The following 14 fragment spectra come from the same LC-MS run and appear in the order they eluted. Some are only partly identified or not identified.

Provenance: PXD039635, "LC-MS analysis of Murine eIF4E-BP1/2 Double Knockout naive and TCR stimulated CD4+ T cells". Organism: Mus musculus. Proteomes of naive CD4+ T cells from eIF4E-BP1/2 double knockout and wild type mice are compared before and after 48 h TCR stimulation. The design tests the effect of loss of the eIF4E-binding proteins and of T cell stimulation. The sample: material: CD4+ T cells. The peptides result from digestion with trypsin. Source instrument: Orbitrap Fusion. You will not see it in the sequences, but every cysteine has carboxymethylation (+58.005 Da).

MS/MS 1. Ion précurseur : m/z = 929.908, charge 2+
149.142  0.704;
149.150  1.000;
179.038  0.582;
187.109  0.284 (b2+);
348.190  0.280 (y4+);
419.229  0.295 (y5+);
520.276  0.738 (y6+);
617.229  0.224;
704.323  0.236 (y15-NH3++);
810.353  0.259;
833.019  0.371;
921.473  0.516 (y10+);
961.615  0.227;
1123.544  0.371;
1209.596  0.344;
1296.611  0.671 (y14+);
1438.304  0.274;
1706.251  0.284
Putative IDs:
1. SVCSQSSSNSSQVTAGSGK (very likely, 90%)
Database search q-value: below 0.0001
Residues the ladder does not order: S1-V2, C3-Q5, S6-N9, S10-V13, G16-K19

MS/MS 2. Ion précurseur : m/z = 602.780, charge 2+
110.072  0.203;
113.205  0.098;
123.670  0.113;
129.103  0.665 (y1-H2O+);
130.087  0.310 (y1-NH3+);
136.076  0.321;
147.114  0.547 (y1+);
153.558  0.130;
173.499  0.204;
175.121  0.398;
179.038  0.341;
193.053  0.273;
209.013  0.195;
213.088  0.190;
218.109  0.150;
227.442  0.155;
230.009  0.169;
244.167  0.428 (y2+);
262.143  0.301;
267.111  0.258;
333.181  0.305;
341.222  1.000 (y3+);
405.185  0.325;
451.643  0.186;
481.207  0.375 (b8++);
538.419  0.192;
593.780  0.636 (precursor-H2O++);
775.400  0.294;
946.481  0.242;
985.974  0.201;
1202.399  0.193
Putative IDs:
1. KTQECTDPPK (toss-up, 50%)
2. something unlisted (toss-up, 50%)

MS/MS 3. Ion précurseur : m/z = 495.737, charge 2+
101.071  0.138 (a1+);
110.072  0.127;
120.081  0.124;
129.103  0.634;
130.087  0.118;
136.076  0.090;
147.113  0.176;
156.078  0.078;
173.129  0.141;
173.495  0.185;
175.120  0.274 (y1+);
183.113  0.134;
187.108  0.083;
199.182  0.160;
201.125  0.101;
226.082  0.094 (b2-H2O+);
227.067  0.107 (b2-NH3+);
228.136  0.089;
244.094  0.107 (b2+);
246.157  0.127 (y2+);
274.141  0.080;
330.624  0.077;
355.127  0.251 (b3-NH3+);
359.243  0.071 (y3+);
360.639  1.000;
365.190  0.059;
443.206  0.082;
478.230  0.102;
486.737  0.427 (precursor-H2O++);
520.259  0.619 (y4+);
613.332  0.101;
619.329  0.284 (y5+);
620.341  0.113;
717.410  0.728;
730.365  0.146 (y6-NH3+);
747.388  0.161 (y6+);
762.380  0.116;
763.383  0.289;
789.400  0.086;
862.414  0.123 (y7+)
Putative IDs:
1. QDQVCIAR (near certain, 99%)
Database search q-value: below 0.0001
Residues the ladder does not order: none

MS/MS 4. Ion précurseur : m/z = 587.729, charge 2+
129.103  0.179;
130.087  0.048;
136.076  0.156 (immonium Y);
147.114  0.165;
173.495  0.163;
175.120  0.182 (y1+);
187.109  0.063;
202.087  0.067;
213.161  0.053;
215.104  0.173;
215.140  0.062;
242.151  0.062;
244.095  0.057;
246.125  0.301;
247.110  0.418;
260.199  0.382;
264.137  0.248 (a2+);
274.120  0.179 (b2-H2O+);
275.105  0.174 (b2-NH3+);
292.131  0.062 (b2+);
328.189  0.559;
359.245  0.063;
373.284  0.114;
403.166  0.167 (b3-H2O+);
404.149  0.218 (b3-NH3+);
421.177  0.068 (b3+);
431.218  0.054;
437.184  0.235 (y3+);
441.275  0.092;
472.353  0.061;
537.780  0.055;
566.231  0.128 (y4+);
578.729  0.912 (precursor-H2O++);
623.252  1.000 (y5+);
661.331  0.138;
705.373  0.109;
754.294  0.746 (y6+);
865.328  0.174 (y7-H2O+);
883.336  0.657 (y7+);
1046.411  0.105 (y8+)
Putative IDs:
1. QYEMGECTR (near certain, 99%)
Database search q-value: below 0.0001
Residues the ladder does not order: C7-T8

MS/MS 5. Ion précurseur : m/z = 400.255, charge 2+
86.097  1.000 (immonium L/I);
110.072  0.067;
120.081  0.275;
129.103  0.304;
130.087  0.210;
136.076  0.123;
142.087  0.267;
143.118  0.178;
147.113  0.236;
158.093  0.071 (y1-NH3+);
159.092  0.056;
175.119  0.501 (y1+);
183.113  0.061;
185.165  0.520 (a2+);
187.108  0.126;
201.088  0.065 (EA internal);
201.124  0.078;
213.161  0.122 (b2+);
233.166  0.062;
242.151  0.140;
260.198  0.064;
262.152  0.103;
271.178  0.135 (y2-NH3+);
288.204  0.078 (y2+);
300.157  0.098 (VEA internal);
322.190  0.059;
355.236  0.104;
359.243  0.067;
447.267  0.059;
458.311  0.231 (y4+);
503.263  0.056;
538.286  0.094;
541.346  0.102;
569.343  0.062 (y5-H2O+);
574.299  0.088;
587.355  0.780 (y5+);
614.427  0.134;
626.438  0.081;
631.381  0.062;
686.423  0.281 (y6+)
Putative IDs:
1. IVEAVIR (very likely, 90%)
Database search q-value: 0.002
Residues the ladder does not order: A4-V5

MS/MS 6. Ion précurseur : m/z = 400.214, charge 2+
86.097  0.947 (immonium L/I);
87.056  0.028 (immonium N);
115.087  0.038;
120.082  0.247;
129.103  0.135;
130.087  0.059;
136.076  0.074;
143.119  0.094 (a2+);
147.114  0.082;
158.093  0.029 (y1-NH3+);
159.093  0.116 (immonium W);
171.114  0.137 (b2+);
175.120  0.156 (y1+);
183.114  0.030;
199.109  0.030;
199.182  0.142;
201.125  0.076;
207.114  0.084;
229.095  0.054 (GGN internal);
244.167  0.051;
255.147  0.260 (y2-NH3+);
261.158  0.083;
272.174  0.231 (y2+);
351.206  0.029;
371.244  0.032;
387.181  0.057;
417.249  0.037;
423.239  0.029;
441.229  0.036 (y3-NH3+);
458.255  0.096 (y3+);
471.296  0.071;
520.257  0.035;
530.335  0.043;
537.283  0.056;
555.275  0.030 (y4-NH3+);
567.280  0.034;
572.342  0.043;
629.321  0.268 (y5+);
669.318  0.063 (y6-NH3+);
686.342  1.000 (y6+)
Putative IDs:
1. LGGNWPR (very likely, 90%)
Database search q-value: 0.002
Residues the ladder does not order: G3-N4

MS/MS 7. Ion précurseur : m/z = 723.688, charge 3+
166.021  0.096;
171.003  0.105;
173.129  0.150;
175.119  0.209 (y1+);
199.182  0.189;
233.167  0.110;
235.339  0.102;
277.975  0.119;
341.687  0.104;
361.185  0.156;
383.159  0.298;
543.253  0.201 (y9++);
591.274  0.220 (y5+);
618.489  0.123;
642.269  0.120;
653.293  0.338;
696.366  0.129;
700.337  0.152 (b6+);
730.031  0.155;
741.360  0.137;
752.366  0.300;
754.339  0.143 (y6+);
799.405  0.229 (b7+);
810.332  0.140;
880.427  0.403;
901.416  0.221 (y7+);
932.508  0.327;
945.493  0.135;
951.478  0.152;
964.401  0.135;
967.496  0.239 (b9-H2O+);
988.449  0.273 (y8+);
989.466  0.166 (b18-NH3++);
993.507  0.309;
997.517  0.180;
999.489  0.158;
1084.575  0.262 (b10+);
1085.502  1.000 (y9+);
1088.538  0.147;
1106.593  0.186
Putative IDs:
1. KPVVDCVVSVPSFYTDAER (very likely, 90%)
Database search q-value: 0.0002
Residues the ladder does not order: K1-C6, V8-V10, T15-E18

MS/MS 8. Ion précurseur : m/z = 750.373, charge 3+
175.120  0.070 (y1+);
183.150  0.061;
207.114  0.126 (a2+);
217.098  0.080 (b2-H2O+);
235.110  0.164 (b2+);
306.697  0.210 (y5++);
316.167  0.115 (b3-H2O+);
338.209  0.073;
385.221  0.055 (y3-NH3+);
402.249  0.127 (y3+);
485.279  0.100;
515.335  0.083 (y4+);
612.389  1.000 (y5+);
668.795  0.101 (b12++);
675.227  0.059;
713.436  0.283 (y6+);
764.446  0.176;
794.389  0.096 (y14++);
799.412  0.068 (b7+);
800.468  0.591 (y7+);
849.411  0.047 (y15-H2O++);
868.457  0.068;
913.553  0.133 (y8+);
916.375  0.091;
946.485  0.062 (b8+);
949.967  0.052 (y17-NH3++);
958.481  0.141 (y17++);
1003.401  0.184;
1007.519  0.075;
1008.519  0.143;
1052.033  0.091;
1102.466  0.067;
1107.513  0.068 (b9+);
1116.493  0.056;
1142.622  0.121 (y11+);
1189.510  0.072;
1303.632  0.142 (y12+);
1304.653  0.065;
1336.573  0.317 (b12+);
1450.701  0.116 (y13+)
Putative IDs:
1. FSVSLQHFCGGDLSTPIQVR (near certain, 99%)
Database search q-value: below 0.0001
Residues the ladder does not order: F1-S2, S4-Q6, G10-D12, Q18-V19

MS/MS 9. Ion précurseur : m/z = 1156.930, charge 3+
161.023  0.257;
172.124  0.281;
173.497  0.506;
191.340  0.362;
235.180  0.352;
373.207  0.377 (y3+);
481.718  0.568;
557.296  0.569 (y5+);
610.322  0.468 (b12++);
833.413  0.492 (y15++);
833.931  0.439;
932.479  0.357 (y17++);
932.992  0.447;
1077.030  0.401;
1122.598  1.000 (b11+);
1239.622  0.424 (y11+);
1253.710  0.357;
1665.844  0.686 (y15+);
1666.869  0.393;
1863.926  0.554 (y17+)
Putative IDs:
1. KILDPNSGEPAPVLSSPTPTDLSTFLSFPSPEK (toss-up, 60%)
2. something unlisted (toss-up, 40%)

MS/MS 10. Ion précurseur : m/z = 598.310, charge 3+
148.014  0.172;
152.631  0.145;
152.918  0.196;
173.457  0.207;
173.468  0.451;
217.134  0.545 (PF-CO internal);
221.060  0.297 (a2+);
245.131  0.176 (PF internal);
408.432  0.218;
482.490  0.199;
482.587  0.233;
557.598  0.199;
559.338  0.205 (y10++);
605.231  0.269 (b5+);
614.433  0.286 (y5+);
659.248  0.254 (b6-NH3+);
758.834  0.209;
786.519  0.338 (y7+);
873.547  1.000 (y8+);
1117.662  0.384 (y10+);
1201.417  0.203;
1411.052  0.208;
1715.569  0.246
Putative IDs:
1. SCENLAPFSTALQLLK (very likely, 90%)
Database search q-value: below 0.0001
Residues the ladder does not order: S1-L5, P7-F8, T10-A11, L12-K16

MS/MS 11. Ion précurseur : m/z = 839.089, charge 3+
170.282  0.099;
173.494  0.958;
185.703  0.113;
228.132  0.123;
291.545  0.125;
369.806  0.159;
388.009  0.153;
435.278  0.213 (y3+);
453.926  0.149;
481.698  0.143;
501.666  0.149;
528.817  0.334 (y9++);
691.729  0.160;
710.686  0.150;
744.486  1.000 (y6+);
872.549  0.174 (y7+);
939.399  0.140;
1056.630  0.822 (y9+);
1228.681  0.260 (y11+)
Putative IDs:
1. SAYALCTFALSTGDPSQPVLLFR (toss-up, 60%)
2. something unlisted (toss-up, 40%)

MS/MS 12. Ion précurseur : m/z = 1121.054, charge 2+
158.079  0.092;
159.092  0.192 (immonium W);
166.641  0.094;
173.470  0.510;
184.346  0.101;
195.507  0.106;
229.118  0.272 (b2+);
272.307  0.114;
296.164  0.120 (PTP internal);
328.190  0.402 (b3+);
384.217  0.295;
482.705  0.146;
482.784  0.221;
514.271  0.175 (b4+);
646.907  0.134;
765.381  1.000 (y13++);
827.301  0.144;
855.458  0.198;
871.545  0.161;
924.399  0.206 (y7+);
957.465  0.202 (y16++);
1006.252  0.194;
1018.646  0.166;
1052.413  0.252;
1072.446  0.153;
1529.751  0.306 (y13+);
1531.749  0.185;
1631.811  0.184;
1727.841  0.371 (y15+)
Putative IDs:
1. DLVWPTPPAVLQPFQDTCR (very likely, 90%)
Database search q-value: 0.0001
Residues the ladder does not order: D1-L2, P5-T6, P7-Q12, P13-R19

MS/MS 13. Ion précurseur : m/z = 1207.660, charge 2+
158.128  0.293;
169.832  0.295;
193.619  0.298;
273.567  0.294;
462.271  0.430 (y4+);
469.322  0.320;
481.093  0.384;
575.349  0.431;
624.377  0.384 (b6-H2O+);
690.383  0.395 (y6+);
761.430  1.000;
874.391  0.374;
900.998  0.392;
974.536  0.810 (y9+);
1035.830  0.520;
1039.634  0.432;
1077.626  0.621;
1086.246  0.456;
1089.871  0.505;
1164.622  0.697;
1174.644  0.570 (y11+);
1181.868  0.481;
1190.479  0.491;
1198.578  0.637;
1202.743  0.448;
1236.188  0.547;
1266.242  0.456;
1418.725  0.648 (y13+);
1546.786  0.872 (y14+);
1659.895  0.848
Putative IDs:
1. IISLSQLLQEDSLNVADLSSLR (very likely, 90%)
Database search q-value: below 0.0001
Residues the ladder does not order: I1-L8, E10-D11, S12-L13, N14-A16, D17-L18, S19-R22

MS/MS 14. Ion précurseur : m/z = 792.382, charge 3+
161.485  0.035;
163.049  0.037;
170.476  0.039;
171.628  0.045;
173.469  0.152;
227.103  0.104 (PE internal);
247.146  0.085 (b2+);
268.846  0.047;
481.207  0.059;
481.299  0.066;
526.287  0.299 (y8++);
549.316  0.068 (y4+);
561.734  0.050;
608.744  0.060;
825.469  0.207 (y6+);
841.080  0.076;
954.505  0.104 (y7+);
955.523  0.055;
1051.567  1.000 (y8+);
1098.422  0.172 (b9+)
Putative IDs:
1. VFIMDSCDELIPEYLNFIR (very likely, 90%)
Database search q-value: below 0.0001
Residues the ladder does not order: V1-F2, I3-E9, Y14-L15, N16-R19